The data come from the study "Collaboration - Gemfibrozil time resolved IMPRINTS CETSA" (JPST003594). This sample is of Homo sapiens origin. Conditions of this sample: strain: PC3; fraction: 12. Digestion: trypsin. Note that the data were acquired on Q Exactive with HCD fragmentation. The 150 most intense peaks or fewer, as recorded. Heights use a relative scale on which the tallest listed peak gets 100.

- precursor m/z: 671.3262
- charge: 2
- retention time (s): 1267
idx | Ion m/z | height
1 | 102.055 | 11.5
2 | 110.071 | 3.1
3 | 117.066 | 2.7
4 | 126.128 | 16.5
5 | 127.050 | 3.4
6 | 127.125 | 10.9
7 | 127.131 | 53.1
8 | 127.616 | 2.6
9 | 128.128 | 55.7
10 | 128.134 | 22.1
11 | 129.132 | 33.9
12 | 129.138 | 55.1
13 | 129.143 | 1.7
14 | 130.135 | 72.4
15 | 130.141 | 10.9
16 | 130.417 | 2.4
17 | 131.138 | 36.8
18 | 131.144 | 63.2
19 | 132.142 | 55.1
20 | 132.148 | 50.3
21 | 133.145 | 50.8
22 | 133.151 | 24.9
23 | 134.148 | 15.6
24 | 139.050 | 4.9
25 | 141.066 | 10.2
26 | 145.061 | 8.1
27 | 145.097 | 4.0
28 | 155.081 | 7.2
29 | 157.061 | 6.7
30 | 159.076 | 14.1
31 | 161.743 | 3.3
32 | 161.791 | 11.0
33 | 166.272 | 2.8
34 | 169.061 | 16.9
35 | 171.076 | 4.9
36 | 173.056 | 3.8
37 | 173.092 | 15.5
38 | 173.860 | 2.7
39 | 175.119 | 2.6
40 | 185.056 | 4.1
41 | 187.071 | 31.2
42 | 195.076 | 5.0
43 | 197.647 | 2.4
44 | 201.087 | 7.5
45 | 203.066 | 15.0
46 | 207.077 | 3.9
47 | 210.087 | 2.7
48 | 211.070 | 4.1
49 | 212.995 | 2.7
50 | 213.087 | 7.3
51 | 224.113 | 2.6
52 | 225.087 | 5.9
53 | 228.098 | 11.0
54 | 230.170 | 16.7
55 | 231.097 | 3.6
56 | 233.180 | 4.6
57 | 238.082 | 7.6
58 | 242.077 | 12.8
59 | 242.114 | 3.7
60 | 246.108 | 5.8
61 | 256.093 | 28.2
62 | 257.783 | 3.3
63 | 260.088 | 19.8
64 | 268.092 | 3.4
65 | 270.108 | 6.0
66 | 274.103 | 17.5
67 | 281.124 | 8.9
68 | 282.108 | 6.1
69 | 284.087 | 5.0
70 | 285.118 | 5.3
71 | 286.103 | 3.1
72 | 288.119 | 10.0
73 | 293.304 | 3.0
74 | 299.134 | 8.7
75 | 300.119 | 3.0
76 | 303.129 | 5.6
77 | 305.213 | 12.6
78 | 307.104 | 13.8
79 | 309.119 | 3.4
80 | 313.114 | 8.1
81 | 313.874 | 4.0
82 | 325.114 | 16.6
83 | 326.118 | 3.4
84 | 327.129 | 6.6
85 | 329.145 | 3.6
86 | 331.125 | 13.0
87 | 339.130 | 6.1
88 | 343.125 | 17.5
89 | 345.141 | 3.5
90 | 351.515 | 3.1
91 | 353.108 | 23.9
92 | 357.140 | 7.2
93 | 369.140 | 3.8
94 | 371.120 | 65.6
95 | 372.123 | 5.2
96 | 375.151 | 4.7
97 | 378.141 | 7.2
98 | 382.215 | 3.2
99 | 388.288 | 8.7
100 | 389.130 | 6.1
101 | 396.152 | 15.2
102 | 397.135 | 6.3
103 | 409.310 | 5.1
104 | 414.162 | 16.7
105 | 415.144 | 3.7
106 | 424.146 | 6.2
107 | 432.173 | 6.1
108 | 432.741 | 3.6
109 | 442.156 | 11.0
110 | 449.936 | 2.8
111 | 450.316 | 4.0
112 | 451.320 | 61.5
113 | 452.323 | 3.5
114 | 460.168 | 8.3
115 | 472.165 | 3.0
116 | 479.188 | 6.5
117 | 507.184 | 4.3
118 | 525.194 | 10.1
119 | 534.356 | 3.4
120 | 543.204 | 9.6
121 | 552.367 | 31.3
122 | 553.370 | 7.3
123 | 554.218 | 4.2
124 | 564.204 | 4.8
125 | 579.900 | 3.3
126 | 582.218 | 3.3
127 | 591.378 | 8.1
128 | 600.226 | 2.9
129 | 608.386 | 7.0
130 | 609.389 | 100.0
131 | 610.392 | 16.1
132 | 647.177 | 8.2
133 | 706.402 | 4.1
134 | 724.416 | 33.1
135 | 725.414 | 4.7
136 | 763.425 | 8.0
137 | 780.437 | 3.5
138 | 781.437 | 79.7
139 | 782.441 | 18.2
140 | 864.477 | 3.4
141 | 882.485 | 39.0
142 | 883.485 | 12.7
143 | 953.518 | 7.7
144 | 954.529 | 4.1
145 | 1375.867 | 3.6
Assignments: a(1)+ (102.055); GS-CO internal (117.066); reporter (126.128); GS-H2O internal (127.050); reporter (127.125); reporter (127.131); reporter (128.128); reporter (128.134); reporter (129.132); reporter (129.138); reporter (129.143); reporter (130.135); reporter (130.141); reporter (131.138); reporter (131.144); reporter (132.142); reporter (132.148); reporter (133.145); reporter (133.151); reporter (134.148); GS internal (145.061); AT-CO internal (145.097); AT-H2O internal (155.081); a(2)+ (159.076); b(2)-H2O+ (169.061); GD internal (173.056); AT internal (173.092); SD-H2O internal (185.056); b(2)+ (187.071); SD internal (203.066); GSD-H2O internal (242.077); a(3)+ (246.108); b(3)-H2O+ (256.093); GSD internal (260.088); DAT-H2O internal (270.108); b(3)+ (274.103); DAT internal (288.119); intact tag (305.213); GSDA internal (331.125); DATG internal (345.141); b(4)-H2O+ (371.120); b(4)-H2O+ M+1 (372.123); SDAT internal (375.151); y(5)-H2O++ (382.215); b(4)+ (389.130); a(5)+ (432.173); y(6)-H2O++ (432.741); b(5)-H2O+ (442.156); y(1)+ (451.320); y(1)+ M+1 (452.323); b(5)+ (460.168); y(2)-H2O+ (534.356); b(6)-H2O+ (543.204); y(2)+ (552.367); y(2)+ M+1 (553.370); y(3)-H2O+ (591.378); b(7)-H2O+ (600.226); y(3)+ (609.389); y(3)+ M+1 (610.392); y(4)-H2O+ (706.402); y(4)+ (724.416); y(4)+ M+1 (725.414); y(5)-H2O+ (763.425); y(5)+ (781.437); y(5)+ M+1 (782.441); y(6)-H2O+ (864.477); y(6)+ (882.485); y(6)+ M+1 (883.485); y(7)+ (953.518); y(7)+ M+1 (954.529)
Top hit: EGSDATGDGTK(+304.21) [secure]
Elemental formula: C47[13C]7H89N13[15N]2O24 | Calculated mass: 1340.6380 Da | Error: -0.1 ppm | Share of listed intensity explained: 76% | Bond coverage: 9 of 10 | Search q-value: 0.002 | Protein match: Asparagine--tRNA ligase, cytoplasmic (NARS1, O43776) | Location: 12-22 | Precursor neutral mass: 1340.638 Da